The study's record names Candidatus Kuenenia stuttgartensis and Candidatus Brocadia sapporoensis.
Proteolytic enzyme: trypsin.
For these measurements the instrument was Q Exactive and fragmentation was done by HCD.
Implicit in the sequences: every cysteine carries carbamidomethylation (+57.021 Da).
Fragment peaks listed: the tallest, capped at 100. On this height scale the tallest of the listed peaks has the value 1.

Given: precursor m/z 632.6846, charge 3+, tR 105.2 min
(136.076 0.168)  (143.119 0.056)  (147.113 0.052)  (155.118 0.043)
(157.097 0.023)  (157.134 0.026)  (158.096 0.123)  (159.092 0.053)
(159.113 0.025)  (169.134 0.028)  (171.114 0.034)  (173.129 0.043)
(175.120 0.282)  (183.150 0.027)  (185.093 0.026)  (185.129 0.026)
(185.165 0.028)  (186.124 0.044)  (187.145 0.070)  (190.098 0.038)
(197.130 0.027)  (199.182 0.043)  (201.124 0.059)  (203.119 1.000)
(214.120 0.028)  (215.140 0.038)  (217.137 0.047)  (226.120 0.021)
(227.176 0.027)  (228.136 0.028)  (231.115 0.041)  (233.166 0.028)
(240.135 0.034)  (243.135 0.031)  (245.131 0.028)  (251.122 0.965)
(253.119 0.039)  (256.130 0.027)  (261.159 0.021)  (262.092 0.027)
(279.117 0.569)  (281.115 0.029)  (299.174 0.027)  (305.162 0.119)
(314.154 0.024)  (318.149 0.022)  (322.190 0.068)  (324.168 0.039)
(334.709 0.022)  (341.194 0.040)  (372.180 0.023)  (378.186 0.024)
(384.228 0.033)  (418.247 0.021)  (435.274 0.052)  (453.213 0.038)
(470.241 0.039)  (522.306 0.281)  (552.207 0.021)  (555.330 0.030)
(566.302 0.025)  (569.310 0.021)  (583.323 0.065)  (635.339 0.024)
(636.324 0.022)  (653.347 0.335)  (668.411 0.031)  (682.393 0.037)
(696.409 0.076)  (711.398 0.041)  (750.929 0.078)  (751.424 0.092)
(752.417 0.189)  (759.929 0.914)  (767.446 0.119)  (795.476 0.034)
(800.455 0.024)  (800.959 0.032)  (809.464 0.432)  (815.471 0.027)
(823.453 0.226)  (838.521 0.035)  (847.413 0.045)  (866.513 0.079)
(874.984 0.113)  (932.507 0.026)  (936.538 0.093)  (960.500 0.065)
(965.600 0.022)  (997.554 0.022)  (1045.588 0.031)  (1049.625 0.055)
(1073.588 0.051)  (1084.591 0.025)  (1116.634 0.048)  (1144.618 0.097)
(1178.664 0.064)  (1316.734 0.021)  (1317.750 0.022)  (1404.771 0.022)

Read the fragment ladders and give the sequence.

The neutral mass is 1895.032 Da for the 3+ precursor at m/z 632.6846.

y series, read from the C-terminus, starting from water plus a proton (19.018):
y1 175.120: +156.102 = R
y2 322.190: +147.070 = F
y3 435.274: +113.084 = L/I
y4 522.306: +87.032 = S
y5 653.347: +131.041 = M
y6 752.417: +99.070 = V
y7 823.453: +71.036 = A
y8 936.538: +113.085 = L/I
y9 1049.625: +113.087 = L/I
y10 1178.664: +129.039 = E
Final y -> MH+: 717.38 = a stretch of undetermined residues

Stepping through the b ions from the N-terminus, beginning from a proton (1.007):
b2 279.117: +278.110 = a gap that may be D + Y, or F + M (this step gives no order)
b3 378.186: +99.069 = V
b ion 847.413: +469.227 = a stretch of undetermined residues
b ion 960.500: +113.087 = L/I
b ion 1073.588: +113.088 = L/I
b ion 1144.618: +71.030 = A

b 378.186 plus y 1178.664 differs from the neutral mass plus two protons by 340.20 = a stretch of undetermined residues

What the steps support is <278.110>V<340.20>ELLAVMSLFR; they leave the rest open. L stands for leucine or isoleucine, which have the same mass.

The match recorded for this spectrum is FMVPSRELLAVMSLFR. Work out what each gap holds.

Gap 278.110 -> FM (278.109)
Gap 340.20 -> PSR (340.186)
Total: 1895.016 Da calculated, 1895.032 Da from the precursor.

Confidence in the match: 0.99
Assignments:
* 143.119 = internal AV-CO
* 157.097 = internal PS-CO
* 157.134 = internal LA-CO
* 169.134 = internal VP-CO
* 171.114 = internal AV
* 173.129 = internal SL-CO
* 175.120 = y1+
* 185.093 = internal PS
* 185.129 = internal LA
* 197.130 = internal VP
* 199.182 = internal LL-CO
* 201.124 = internal SL
* 215.140 = internal EL-CO
* 227.176 = internal LL
* 231.115 = internal MV
* 233.166 = internal LF-CO
* 243.135 = internal EL
* 251.122 = a2+
* 261.159 = internal LF
* 279.117 = b2+
* 305.162 = y2-NH3+
* 318.149 = internal VMS
* 322.190 = y2+
* 341.194 = internal PSR
* 378.186 = b3+
* 418.247 = y3-NH3+
* 435.274 = y3+
* 470.241 = internal PSRE
* 522.306 = y4+
* 583.323 = internal PSREL
* 635.339 = y5-H2O+
* 636.324 = y5-NH3+
* 653.347 = y5+
* 696.409 = internal PSRELL
* 711.398 = y12++
* 750.929 = y13-H2O++
* 751.424 = y13-NH3++
* 752.417 = y6+
* 759.929 = y13++
* 800.455 = y14-H2O++
* 800.959 = y14-H2O++ M+1
* 809.464 = y14++
* 823.453 = y7+
* 847.413 = b7+
* 874.984 = y15++
* 932.507 = a8+
* 936.538 = y8+
* 960.500 = b8+
* 1045.588 = a9+
* 1049.625 = y9+
* 1073.588 = b9+
* 1116.634 = a10+
* 1144.618 = b10+
* 1178.664 = y10+
* 1317.750 = y11-NH3+
* 1404.771 = y12-NH3+